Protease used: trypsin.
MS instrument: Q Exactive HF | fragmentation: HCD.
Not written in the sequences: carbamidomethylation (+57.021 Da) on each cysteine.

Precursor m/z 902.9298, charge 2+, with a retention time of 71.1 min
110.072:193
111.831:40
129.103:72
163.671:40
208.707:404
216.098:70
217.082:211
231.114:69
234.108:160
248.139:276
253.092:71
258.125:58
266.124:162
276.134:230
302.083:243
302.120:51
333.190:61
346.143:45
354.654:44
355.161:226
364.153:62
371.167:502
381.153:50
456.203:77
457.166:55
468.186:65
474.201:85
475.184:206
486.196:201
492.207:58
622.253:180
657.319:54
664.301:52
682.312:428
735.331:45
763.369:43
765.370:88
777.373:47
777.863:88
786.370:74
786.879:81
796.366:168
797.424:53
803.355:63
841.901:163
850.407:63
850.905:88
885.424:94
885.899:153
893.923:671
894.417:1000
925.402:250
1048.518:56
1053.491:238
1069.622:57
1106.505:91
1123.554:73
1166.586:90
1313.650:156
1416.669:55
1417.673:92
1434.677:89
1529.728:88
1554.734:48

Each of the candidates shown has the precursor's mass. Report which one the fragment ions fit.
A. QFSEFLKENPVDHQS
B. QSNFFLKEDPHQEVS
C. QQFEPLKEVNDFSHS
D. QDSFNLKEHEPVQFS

The answer is A.

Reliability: 0.99
Fragment ions:
mz,ion
234.108,y2
371.167,y3
486.196,y4
682.312,y6
796.366,y7
925.402,y8
1053.491,y9
1166.586,y10
1313.650,y11
657.319,y11^2
1529.728,y13
765.370,y13^2
276.134,b2
492.207,b4
1123.554,b9
1434.677,b12
786.370,b13^2
850.407,b14^2
216.098,y2-18
217.082,y2-17
468.186,y4-18
664.301,y6-18
258.125,b2-18
346.143,b3-17
474.201,b4-18
475.184,b4-17
622.253,b5-17
735.331,b6-17
1106.505,b9-17
1416.669,b12-18
1417.673,b12-17
1554.734,b13-17
777.373,b13-18^2
777.863,b13-17^2
841.901,b14-17^2
248.139,a2
893.923,prec-18^2
894.417,prec-17^2
253.092,int(DH)
266.124,int(HQ)
364.153,int(FSE)
381.153,int(DHQ)
110.072,Imm-H
850.905,b14^2 isotope